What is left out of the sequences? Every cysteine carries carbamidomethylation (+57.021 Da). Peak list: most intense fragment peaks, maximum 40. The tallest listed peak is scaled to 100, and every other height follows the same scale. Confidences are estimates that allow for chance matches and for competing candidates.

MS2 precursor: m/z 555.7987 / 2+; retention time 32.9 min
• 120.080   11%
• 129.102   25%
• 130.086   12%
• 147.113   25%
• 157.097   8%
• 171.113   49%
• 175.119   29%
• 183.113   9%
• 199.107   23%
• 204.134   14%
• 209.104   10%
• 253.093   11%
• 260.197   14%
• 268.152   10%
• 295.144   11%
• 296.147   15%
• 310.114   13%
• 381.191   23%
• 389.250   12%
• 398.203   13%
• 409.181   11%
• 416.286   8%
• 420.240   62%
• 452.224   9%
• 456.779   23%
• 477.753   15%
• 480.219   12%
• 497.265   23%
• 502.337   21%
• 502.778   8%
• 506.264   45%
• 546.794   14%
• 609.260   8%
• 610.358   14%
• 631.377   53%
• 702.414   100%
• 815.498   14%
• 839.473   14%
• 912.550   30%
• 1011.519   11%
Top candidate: VGDHAEITIR, probability 99%
Chemical formula: C47H79N15O16
Calculated mass: 1109.5829 Da
Intensity explained: 58%
Peak labels:
• 120.080   11% = ?
• 129.102   25% = a2
• 130.086   12% = ?
• 147.113   25% = ?
• 157.097   8% = b2
• 171.113   49% = ?
• 175.119   29% = y1
• 183.113   9% = ?
• 199.107   23% = ?
• 204.134   14% = ?
• 209.104   10% = internal-HA
• 253.093   11% = internal-DH
• 260.197   14% = ?
• 268.152   10% = ?
• 295.144   11% = ?
• 296.147   15% = ?
• 310.114   13% = internal-GDH
• 381.191   23% = ?
• 389.250   12% = y3
• 398.203   13% = ?
• 409.181   11% = b4
• 416.286   8% = ?
• 420.240   62% = y7^2
• 452.224   9% = a5
• 456.779   23% = ?
• 477.753   15% = y8^2
• 480.219   12% = b5
• 497.265   23% = ?
• 502.337   21% = y4
• 502.778   8% = ?
• 506.264   45% = y9^2
• 546.794   14% = precursor-H2O^2
• 609.260   8% = b6
• 610.358   14% = ?
• 631.377   53% = y5
• 702.414   100% = y6
• 815.498   14% = ?
• 839.473   14% = y7
• 912.550   30% = ?
• 1011.519   11% = y9

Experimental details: Experimental condition: organism: Metallosphaera javensis; material: whole cells; treatment: none (host monoculture). Proteolytic enzyme: trypsin. Fragment spectra were generated by HCD and measured on Orbitrap Exploris 480.